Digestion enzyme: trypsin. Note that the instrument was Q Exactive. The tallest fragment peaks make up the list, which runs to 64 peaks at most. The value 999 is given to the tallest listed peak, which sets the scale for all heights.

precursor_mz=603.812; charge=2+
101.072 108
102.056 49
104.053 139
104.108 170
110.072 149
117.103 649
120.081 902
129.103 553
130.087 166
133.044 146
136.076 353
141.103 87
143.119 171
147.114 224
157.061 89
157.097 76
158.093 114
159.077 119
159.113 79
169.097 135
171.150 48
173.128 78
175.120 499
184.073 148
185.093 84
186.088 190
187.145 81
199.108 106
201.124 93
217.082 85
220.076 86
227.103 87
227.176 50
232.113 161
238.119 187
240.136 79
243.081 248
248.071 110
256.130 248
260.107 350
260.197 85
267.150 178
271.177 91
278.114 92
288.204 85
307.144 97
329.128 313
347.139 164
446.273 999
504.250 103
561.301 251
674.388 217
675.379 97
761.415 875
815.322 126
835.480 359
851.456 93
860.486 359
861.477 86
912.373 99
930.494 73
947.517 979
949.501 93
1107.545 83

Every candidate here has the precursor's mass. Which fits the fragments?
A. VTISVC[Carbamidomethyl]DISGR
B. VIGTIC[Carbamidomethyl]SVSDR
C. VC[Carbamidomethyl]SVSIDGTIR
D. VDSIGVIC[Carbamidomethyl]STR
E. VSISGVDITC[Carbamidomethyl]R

Answer: C (VC[Carbamidomethyl]SVSIDGTIR).

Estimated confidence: 0.99
Explained peaks:
- 133.04: imm(C(cam))
- 158.09: y1-17
- 159.08: internal GT
- 173.13: internal SI-28
- 175.12: y1
- 201.12: internal SI
- 220.08: internal C[Carbamidomethyl]S-28
- 232.11: a2
- 248.07: internal C[Carbamidomethyl]S
- 260.11: b2
- 271.18: y2-17
- 288.20: y2
- 329.13: b3-18
- 347.14: b3
- 446.27: y4
- 561.30: y5
- 674.39: y6
- 761.42: y7
- 860.49: y8
- 930.49: y9-17
- 947.52: y9
- 1107.55: y10